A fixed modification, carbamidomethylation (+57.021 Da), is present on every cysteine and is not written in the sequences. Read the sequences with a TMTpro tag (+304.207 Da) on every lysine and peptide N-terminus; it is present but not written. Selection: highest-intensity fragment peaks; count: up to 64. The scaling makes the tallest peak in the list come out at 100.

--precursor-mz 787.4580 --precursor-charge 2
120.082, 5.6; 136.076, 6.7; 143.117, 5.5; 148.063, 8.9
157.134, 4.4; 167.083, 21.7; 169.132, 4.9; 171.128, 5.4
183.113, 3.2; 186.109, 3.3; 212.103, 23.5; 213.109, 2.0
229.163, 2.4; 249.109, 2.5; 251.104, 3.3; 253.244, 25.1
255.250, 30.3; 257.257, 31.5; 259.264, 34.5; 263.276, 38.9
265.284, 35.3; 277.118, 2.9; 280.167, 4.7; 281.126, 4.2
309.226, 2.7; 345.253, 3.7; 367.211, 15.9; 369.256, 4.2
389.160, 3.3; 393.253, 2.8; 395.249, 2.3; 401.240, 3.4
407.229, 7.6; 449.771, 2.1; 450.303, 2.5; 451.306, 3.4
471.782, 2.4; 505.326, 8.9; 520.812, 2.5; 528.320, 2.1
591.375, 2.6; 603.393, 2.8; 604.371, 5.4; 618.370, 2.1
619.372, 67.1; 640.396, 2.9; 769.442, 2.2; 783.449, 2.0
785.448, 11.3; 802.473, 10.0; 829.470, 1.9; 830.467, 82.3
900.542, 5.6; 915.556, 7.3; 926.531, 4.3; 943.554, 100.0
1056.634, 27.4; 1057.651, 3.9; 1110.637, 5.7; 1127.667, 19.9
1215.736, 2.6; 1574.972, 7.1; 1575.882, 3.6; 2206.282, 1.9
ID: SLNPNLLAVVTE
How sure: 0.99
Other possibilities: none close
PTMs: only the fixed ones; Share of listed intensity explained: 49%; Bonds covered: 8 of 11; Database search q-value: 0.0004; Precursor neutral mass: 1572.901 Da; Termini: one end was not made by the enzyme
Ions assigned: [(148.063, "y1"), (249.109, "y2"), (505.326, "b2"), (619.372, "b3"), (830.467, "b5"), (943.554, "b6"), (1056.634, "b7"), (1127.667, "b8"), (926.531, "b6-NH3"), (1110.637, "b8-NH3"), (591.375, "a3"), (802.473, "a5"), (915.556, "a6"), (212.103, "internal NP"), (213.109, "internal NP 13C")]

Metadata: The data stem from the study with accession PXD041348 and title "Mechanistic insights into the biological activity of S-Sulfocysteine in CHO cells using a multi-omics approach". Sampled organism(s): Cricetulus griseus. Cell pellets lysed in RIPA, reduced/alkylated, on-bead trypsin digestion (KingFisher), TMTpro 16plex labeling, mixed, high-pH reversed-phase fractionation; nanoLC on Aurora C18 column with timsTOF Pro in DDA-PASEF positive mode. Sample conditions: run type: fraction series; strain: CHO-K1 GS; material: cells; extract: tryptic peptides, high pH reversed-phase fraction; fraction: fraction 3. Digested with trypsin. Instrument of acquisition: timsTOF Pro.